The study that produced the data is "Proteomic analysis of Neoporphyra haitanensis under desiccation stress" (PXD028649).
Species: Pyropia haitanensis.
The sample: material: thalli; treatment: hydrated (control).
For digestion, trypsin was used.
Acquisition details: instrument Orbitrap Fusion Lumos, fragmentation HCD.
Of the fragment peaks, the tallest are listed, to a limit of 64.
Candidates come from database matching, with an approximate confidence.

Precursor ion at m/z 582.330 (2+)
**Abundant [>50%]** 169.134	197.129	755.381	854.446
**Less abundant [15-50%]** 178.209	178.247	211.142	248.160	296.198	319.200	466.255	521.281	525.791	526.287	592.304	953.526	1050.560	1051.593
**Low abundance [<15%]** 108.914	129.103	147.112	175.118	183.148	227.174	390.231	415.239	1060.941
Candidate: IPVVYAMAATK (99%)
Mods: none; Elemental formula: C54H90N12O14S; Monoisotopic mass: 1162.6420 Da; Backbone bonds with an ion: 10 of 10; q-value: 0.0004; Neutral mass: 1162.645 Da; Stretches of unproven order: none
Peak identities: y1-H2O (129.103) | y1 (147.112) | PV-CO internal (169.134) | a2 (183.148) | PV internal (197.129) | b2 (211.142) | y2 (248.160) | PVV internal (296.198) | y3 (319.200) | y4 (390.231) | y5 (521.281) | y10^2+ (525.791) | y6 (592.304) | y7 (755.381) | y8 (854.446) | y9 (953.526) | y10 (1050.560)